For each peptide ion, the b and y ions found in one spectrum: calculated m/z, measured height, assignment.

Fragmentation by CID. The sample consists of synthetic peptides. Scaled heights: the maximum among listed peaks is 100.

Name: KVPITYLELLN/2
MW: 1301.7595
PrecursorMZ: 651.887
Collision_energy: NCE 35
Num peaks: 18
228.171 9 b2
246.145 3 y2
359.229 3 y3
438.307 15 b4
472.776 4 b8(2+)
488.271 5 y4
529.318 48 b9(2+)
539.355 11 b5
585.860 100 b10(2+)
601.356 7 y5
702.419 13 b6
764.419 4 y6
815.503 16 b7
865.467 8 y7
944.545 23 b8
1057.629 34 b9
1075.603 16 y9
1170.713 12 b10

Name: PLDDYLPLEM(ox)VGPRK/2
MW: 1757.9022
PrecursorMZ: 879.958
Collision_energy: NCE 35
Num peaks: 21
326.171 7 b3
441.198 1 b4
473.263 9 y8(2+)
556.357 2 y5
604.261 100 b5
659.863 1 y11(2+)
703.392 35 y6
717.345 5 b6
774.890 2 y13(2+)
806.906 2 b14(2+)
814.398 7 b7
831.432 2 y14(2+)
832.435 26 y7
927.482 8 b8
945.519 2 y8
1056.525 12 b9
1155.655 33 y10
1302.629 2 b11
1318.719 3 y11
1433.746 9 y12
1612.804 2 b14

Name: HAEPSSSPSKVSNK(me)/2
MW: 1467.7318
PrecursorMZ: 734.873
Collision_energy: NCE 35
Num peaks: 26
209.103 3 b2
275.171 3 y2
338.146 18 b3
362.203 5 y3
461.272 4 y4
522.231 2 b5
554.275 2 b11(2+)
566.304 15 y11(2+)
589.367 2 y5
609.263 2 b6
630.825 12 y12(2+)
654.813 4 b13(2+)
666.344 15 y13(2+)
676.399 1 y6
696.295 6 b7
773.452 13 y7
860.484 6 y8
880.380 1 b9
947.516 3 y9
1008.474 5 b10
1034.548 3 y10
1107.543 1 b11
1131.600 100 y11
1194.575 1 b12
1260.643 16 y12
1331.680 1 y13

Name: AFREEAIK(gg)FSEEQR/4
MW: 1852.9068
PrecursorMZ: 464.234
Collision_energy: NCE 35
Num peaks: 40
175.119 3 y1
216.614 3 y3(2+)
219.113 4 b2
252.632 2 b4(2+)
281.135 2 y4(2+)
303.178 24 y2
317.153 10 b5(2+)
324.651 6 y5(2+)
346.505 4 y7(3+)
352.672 27 b6(2+)
353.858 3 b8(3+)
375.214 4 b3
384.200 15 y8(3+)
398.185 27 y6(2+)
402.880 5 b9(3+)
407.879 9 y9(3+)
409.214 15 b7(2+)
432.220 39 y3
450.893 5 y10(3+)
474.905 2 b11(3+)
504.257 4 b4
517.919 4 b12(3+)
519.254 100 y7(2+)
530.283 22 b8(2+)
545.941 85 y12(3+)
561.263 15 y4
575.796 68 y8(2+)
594.964 60 y13(3+)
603.817 5 b9(2+)
611.315 34 y9(2+)
633.299 16 b5
647.333 2 b10(2+)
648.295 15 y5
675.836 3 y10(2+)
704.336 36 b6
711.854 4 b11(2+)
740.357 2 y11(2+)
795.363 7 y6
817.420 14 b7
818.408 5 y12(2+)

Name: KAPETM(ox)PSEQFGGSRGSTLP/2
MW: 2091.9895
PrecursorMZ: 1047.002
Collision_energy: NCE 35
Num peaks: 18
674.318 4 b6
774.410 4 y8
810.378 4 b15(2+)
831.432 17 y9
834.388 4 y16(2+)
858.403 17 b8
898.910 9 y17(2+)
932.928 9 b18(2+)
947.436 96 y18(2+)
978.500 13 y10
982.955 48 y19(2+)
987.445 9 b9
989.470 100 b19(2+)
1106.559 13 y11
1235.601 4 y12
1419.686 83 y14
1566.722 9 y15
1667.769 9 y16

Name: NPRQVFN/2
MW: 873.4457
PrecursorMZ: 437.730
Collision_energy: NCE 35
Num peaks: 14
133.061 26 y1
212.103 2 b2
280.129 65 y2
298.169 8 b5(2+)
368.204 6 b3
371.703 25 b6(2+)
379.198 5 y3
380.709 30 y6(2+)
496.263 9 b4
507.256 5 y4
595.331 94 b5
663.357 6 y5
742.399 100 b6
760.410 2 y6

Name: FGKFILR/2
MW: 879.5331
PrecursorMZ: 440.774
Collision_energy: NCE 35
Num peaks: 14
175.119 17 y1
205.097 4 b2
288.203 16 y2
333.192 11 b3
338.729 44 y5(2+)
353.718 2 b6(2+)
367.240 38 y6(2+)
401.287 34 y3
480.261 16 b4
548.355 100 y4
593.345 8 b5
676.450 11 y5
706.429 8 b6
733.472 12 y6

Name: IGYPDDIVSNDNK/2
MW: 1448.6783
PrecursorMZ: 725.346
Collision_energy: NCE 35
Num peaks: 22
261.156 7 y2
334.176 12 b3
376.183 3 y3
431.229 1 b4
490.226 5 y4
546.256 5 b5
558.762 67 y10(2+)
577.258 32 y5
640.294 71 y11(2+)
661.283 8 b6
668.804 7 y12(2+)
676.326 27 y6
774.367 8 b7
789.410 11 y7
873.435 14 b8
904.437 10 y8
960.467 1 b9
1019.464 9 y9
1116.517 100 y10
1189.537 9 b11
1279.580 2 y11
1336.602 4 y12